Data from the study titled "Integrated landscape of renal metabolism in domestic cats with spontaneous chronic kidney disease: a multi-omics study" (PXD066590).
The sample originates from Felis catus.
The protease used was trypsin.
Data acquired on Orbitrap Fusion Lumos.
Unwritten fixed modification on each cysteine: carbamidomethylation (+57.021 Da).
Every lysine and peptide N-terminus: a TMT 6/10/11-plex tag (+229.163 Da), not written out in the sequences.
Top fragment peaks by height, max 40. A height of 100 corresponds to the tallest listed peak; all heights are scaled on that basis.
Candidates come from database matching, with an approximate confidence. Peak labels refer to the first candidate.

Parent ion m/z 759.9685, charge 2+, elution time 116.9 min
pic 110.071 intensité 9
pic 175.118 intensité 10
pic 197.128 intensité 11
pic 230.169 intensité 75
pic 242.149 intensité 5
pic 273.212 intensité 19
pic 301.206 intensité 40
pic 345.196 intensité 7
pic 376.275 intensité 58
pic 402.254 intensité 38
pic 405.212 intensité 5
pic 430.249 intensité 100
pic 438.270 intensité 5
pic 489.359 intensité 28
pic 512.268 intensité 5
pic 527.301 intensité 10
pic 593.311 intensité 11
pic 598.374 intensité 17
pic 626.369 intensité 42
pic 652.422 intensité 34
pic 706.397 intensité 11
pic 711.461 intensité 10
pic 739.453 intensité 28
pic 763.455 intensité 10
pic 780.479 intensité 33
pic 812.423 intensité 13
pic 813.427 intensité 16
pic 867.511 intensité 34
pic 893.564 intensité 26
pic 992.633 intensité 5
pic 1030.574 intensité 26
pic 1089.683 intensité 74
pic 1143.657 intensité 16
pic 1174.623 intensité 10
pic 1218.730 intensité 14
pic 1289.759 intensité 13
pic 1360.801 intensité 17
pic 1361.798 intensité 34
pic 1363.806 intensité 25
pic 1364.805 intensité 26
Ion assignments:
- int PV, 197.128
- cleaved tag, 230.169
- int IQ, 242.149
- a1+, 273.212
- b1+, 301.206
- y1+, 376.275
- a2+, 402.254
- int IQY, 405.212
- b2+, 430.249
- int PVIQ, 438.270
- y2+, 489.359
- b3+, 527.301
- a4+, 598.374
- b4+, 626.369
- y3+, 652.422
- a5+, 711.461
- b5+, 739.453
- y4-NH3+, 763.455
- y4+, 780.479
- b6+, 867.511
- y5+, 893.564
- y6+, 992.633
- b7+, 1030.574
- y7+, 1089.683
- b8+, 1143.657
- y8+, 1218.730
Proposed peptides:
1. AEPVIQYLK (0.99)
Modifications: only the fixed ones; Elemental formula: C66[13C]8H121N13[15N]2O18; Calculated monoisotopic mass: 1517.9223 Da; Error: +0.1 ppm; Neutral mass: 1517.922 Da